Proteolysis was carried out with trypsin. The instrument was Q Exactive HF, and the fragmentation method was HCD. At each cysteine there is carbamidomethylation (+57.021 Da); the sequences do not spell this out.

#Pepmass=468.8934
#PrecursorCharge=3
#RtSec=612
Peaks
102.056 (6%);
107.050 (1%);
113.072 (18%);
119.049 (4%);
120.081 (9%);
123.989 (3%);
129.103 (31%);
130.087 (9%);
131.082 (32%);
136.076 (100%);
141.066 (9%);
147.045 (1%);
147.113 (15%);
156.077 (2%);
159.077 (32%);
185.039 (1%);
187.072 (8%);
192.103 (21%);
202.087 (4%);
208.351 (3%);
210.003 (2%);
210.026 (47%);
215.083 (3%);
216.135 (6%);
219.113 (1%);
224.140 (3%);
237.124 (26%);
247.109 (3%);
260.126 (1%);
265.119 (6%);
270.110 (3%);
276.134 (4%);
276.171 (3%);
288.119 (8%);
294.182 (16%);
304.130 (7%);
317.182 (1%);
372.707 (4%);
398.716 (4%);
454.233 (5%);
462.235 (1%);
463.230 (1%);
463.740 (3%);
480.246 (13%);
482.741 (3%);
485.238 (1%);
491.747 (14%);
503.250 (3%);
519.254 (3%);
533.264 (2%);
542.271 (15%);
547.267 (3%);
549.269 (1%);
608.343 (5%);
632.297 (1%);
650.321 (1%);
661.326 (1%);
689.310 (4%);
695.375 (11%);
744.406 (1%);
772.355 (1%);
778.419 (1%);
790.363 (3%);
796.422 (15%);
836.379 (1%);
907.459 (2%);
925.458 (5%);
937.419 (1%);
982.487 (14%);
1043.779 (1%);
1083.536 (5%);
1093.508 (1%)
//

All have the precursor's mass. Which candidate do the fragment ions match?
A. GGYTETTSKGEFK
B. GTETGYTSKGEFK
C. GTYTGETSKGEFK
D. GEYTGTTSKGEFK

The answer is C. How many b and y ions match? 7 for A, 9 for B, 13 for C and 8 for D.

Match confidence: very strong
Ion assignments: y1 (147.11) | y2 (294.18) | y4 (480.25) | y5 (608.34) | y6 (695.38) | y7 (796.42) | y7 2+ (398.72) | y8 (925.46) | y9 (982.49) | y9 2+ (491.75) | y10 (1083.54) | y10 2+ (542.27) | b2 (159.08) | y1-H2O (129.10) | y1-NH3 (130.09) | y2-H2O (276.17) | y4-H2O (462.24) | y7-H2O (778.42) | y8-H2O (907.46) | y8-H2O 2+ (454.23) | y9-H2O 2+ (482.74) | y10-H2O 2+ (533.26) | b2-H2O (141.07) | b3-H2O (304.13) | a2 (131.08) | int(GE) (187.07) | int(SK) (216.14) | int(TY-CO) (237.12) | int(TY-H2O) (247.11) | int(TY) (265.12) | int(TGE-H2O) (270.11) | int(TGE) (288.12) | int(TSK) (317.18) | imm. E (102.06) | imm. F (120.08) | imm. Y (136.08)